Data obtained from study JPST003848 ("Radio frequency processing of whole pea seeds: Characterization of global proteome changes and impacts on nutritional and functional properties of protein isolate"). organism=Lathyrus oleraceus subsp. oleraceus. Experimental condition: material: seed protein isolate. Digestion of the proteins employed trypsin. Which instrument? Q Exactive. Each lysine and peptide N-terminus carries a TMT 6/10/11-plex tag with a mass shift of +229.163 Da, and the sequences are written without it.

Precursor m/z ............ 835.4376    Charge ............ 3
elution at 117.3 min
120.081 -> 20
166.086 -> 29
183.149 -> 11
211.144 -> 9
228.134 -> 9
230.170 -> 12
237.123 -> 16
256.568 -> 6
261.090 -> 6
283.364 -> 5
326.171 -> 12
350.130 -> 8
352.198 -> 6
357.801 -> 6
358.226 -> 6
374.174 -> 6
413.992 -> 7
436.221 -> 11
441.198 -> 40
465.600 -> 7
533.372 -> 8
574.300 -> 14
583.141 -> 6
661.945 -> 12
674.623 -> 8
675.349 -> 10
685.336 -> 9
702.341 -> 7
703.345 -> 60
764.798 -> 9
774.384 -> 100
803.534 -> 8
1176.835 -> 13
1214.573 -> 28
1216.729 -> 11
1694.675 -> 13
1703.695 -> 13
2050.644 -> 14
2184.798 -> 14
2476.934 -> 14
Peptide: QSEEAPIDDLMELVQQIVAF
How sure: probable
PTMs: only the fixed ones | Chemical formula: C108[13C]4H179N24[15N]O37S | Calculated mass: 2503.2719 Da | Intensity explained: 66% | Backbone bonds with an ion: 7 of 19 | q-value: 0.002 | Protein match: 26S proteasome non-ATPase regulatory subunit 2 homolog (KIW84_073756, A0A9D4VQC8) | Location: 164-183 | Taxon: Pisum sativum | Termini: one end was not made by the enzyme | Order not fixed by the main ion series: S2-E3, P6-D9, L10-V18
Matched peaks:
ion	m/z
imm F	120.081
y1	166.086
internal PI-CO	183.149
internal PI	211.144
internal VQ	228.134
intact tag	230.170
y2	237.123
internal ME	261.090
internal PID	326.171
b1	358.226
internal LME	374.174
internal PIDD	441.198
b3	574.300
a4	675.349
b4-H2O	685.336
b4	703.345
b5	774.384
b9	1214.573